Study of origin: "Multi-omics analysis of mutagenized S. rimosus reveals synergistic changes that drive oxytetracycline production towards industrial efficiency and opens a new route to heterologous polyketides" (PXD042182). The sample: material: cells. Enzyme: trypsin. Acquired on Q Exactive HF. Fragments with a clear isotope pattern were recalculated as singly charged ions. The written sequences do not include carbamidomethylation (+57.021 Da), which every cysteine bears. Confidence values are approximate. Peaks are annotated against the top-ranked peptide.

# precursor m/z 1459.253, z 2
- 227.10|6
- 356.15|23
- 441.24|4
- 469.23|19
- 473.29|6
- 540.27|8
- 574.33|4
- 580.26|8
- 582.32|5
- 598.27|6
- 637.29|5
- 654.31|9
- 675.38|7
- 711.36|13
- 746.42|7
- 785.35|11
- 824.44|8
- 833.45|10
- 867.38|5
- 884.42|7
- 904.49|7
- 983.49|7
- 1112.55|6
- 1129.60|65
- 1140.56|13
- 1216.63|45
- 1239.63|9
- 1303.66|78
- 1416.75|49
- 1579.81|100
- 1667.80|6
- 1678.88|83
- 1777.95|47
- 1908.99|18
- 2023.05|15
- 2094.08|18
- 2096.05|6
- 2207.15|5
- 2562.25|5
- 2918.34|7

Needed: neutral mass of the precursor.
From (m/z − 1.00728) × 2 we get 2916.491 Da.

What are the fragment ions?
int EP = 227.10, int EPE = 356.15, int IEPE = 469.23, y5 = 473.29, int PEEIA = 540.27, y6 = 574.33, b5 = 582.32, int PEEIAN = 654.31, y7 = 675.38, b6 = 711.36, y8 = 746.42, b7 = 824.44, y9 = 833.45, y10 = 904.49, y12 = 1129.60, b10 = 1140.56, y13 = 1216.63, b11 = 1239.63, y14 = 1303.66, y15 = 1416.75, y16 = 1579.81, y17 = 1678.88, y18 = 1777.95, y19 = 1908.99, y20 = 2023.05, y21 = 2094.08, y22 = 2207.15

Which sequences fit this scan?
LIEPEEIANMVVYLSSPQASATTGGALR
Probability correct: 99%

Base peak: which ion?
m/z 1579.81 = y16; the last 16 residues (YLSSPQASATTGGALR), charge 1+.

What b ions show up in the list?
b5, b6, b7, b10 and b11.